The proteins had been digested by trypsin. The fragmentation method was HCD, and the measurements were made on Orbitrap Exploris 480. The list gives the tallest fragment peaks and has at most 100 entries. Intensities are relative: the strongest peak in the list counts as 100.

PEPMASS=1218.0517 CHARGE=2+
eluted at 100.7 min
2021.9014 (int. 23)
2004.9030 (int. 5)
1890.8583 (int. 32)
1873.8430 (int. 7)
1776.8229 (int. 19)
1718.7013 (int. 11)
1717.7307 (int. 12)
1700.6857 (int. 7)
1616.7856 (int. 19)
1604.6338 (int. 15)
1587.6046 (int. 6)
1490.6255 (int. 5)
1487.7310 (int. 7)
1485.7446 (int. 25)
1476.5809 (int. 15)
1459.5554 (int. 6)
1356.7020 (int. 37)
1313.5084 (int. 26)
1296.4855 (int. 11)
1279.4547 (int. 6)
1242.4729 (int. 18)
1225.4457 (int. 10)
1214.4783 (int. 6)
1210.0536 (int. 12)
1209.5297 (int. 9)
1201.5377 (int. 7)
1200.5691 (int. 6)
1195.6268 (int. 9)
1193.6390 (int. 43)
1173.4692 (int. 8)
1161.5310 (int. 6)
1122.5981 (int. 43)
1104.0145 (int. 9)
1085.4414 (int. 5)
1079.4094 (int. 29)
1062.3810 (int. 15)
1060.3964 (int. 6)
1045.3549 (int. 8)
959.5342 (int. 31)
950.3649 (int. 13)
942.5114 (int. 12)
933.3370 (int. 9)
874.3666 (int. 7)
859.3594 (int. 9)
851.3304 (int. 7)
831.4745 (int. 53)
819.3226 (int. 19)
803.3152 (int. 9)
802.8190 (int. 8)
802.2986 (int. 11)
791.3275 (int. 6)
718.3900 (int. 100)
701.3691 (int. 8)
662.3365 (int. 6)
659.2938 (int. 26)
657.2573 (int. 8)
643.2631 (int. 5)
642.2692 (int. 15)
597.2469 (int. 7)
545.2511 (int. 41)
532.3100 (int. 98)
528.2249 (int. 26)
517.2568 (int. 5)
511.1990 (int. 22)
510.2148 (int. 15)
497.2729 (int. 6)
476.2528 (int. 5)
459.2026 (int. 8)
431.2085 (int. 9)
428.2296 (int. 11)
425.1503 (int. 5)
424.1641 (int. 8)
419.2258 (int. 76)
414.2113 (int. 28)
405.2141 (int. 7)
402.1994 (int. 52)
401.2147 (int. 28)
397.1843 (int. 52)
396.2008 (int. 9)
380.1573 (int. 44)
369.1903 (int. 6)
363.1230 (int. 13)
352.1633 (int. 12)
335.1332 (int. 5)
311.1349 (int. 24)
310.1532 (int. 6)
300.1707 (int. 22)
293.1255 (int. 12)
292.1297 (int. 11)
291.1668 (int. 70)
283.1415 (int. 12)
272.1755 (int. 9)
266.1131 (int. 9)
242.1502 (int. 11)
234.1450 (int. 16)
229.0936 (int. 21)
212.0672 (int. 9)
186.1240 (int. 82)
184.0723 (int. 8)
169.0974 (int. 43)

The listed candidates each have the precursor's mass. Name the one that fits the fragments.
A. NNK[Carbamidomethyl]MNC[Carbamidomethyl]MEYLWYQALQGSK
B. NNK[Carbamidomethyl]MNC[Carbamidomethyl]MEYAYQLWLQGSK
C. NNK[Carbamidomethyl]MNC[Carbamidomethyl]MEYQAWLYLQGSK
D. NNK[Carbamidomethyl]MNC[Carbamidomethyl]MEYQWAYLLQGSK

Choice B, NNK[Carbamidomethyl]MNC[Carbamidomethyl]MEYAYQLWLQGSK.

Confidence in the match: fairly confident, 90%
Ions assigned: {"718.39": "y6", "532.31": "y5", "419.23": "y4", "291.17": "y3", "831.47": "y7", "397.18": "b3-NH3", "402.20": "y4-NH3", "1193.64": "y10", "1122.60": "y9", "545.25": "b4", "1356.70": "y11", "1890.86": "y15", "959.53": "y8", "1079.41": "b8", "401.21": "y4-H2O", "414.21": "b3", "659.29": "b5", "1313.51": "b10", "528.22": "b4-NH3", "1485.74": "y12", "2021.90": "y16", "300.17": "internal LW", "229.09": "b2", "819.32": "b6", "1776.82": "y14", "1616.79": "y13", "1242.47": "b9", "234.15": "y2", "642.27": "b5-NH3", "1476.58": "b11", "1604.63": "b12", "1062.38": "b8-NH3", "950.36": "b7", "1717.73": "b13", "942.51": "y8-NH3", "292.13": "internal YQ", "242.15": "internal QL", "1296.49": "b10-NH3", "428.23": "internal QLW", "802.30": "b6-NH3", "1225.45": "b9-NH3", "1104.01": "y17²⁺", "859.36": "b13²⁺", "431.21": "internal NK[Carbamidomethyl]M", "1209.53": "precursor-NH3²⁺", "396.20": "b3-H2O", "933.34": "b7-NH3", "803.32": "b12²⁺ iso1", "272.18": "internal LW-CO", "212.07": "b2-NH3", "802.82": "b12²⁺", "657.26": "b10²⁺", "701.37": "y6-NH3", "405.21": "internal YQL", "1873.84": "y15-NH3", "1700.69": "b13-NH3", "1587.60": "b12-NH3", "791.33": "a6", "1459.56": "b11-NH3", "1214.48": "a9", "517.26": "a4", "476.25": "internal AYQL"}